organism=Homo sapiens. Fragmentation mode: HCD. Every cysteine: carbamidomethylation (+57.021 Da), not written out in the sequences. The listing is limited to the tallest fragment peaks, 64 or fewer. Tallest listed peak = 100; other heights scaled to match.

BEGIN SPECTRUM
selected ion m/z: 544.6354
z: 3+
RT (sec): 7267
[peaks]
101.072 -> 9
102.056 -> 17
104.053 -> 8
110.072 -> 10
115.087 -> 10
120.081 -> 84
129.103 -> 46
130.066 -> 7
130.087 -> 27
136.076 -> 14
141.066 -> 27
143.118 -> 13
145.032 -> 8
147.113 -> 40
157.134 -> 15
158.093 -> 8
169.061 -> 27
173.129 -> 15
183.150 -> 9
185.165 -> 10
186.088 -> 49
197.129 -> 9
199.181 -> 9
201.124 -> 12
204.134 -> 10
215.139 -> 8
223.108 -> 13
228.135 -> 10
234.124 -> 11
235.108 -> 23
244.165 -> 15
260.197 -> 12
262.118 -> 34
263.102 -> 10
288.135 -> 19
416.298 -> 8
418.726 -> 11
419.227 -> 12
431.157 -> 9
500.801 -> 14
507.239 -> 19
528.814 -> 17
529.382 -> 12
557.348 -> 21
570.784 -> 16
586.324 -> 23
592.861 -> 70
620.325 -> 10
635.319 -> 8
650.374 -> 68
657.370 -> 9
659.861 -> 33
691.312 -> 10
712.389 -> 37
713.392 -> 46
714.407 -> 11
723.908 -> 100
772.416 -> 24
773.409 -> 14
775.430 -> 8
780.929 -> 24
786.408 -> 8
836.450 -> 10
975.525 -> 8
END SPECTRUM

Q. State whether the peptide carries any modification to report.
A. No, nothing to report.

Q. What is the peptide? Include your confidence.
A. ANFDAIRDAEILRK (0.99)

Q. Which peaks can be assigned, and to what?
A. {"147.113": "y1 +K", "416.298": "y3 +LR", "529.382": "y4 +I", "500.801": "y8²⁺", "592.861": "y10²⁺ +AI", "650.374": "y11²⁺ +D", "723.908": "y12²⁺ +F", "780.929": "y13²⁺ +N", "186.088": "b2 +AN", "129.103": "y1-H2O", "130.087": "y1-NH3", "772.416": "y13-NH3²⁺", "169.061": "b2-NH3", "431.157": "b4-NH3", "158.093": "a2", "234.124": "int NF-CO", "235.108": "int FD-CO", "262.118": "int NF", "263.102": "int FD", "102.056": "Imm-E", "120.081": "Imm-F"}